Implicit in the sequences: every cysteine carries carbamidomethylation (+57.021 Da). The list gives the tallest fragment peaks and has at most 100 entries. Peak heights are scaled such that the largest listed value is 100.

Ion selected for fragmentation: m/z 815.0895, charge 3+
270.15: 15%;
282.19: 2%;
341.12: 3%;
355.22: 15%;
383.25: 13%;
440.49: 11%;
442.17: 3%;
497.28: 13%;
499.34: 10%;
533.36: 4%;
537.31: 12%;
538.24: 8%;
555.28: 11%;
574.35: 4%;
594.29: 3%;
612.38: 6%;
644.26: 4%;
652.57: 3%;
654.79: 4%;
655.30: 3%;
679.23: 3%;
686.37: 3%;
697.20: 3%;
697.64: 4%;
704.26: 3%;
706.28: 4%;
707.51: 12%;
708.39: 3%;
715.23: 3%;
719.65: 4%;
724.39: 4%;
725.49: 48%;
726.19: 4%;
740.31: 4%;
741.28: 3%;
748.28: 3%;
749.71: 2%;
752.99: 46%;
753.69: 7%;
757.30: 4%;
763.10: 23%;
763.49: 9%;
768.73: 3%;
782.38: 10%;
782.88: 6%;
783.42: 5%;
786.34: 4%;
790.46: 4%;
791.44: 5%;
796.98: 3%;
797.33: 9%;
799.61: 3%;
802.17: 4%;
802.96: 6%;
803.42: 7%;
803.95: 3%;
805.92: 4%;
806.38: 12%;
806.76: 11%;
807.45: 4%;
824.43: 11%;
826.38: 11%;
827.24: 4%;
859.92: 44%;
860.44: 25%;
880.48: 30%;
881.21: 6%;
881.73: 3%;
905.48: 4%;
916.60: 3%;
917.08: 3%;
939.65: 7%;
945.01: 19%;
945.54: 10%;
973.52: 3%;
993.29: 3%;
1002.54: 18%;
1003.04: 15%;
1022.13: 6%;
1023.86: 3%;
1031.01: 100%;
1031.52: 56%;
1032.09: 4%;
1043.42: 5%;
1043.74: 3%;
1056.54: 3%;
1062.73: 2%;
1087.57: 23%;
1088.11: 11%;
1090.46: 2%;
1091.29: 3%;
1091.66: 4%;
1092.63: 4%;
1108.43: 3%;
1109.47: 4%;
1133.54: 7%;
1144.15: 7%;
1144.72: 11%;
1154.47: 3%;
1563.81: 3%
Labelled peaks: [(533.36, "y_5+"), (880.48, "y_8+ +PSY"), (1043.42, "y_9+ +Y"), (654.79, "y_11++ +HQ"), (752.99, "y_13++ +PV"), (859.92, "y_15++ +VD"), (916.60, "y_16++ +L"), (945.01, "y_17++ +G"), (1002.54, "y_18++ +D"), (1031.01, "y_19++ +G"), (1087.57, "y_20++ +I"), (1144.15, "y_21++ +L"), (763.10, "y_21+++"), (270.15, "b_3+ +GVL"), (383.25, "b_4+ +I"), (555.28, "b_6+ +GD"), (612.38, "b_7+ +G"), (824.43, "b_9+ +LV"), (1563.81, "b_15+"), (782.38, "b_15++"), (537.31, "b_6-H2O+"), (594.29, "b_7-H2O+"), (806.38, "b_9-H2O+"), (355.22, "a_4+"), (725.49, "b_8+ or y_20+++")]
Peptide matches:
* GVLIGDGLVDPVHQYPSYPAFAK (99%)
Modifications: none
Molecular formula: C115H171N27O32
Calculated monoisotopic mass: 2442.2583 Da
Bond coverage: 13 of 22
Protein's organism: Prymnesium parvum
Precursor neutral mass: 2442.247 Da

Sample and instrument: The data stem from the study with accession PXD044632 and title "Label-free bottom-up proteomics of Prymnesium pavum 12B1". Sampled organism(s): Prymnesium parvum. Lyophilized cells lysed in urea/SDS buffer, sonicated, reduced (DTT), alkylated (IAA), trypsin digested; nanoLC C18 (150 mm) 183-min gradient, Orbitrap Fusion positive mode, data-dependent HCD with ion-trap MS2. Recorded for this sample: strain: 12B1; material: lyophilized cell pellet; extract: tryptic peptides (urea/SDS lysate). Cleaved with trypsin. Spectra were recorded on Orbitrap Fusion using CID fragmentation. Expect fragment mass errors of up to 0.5 m/z.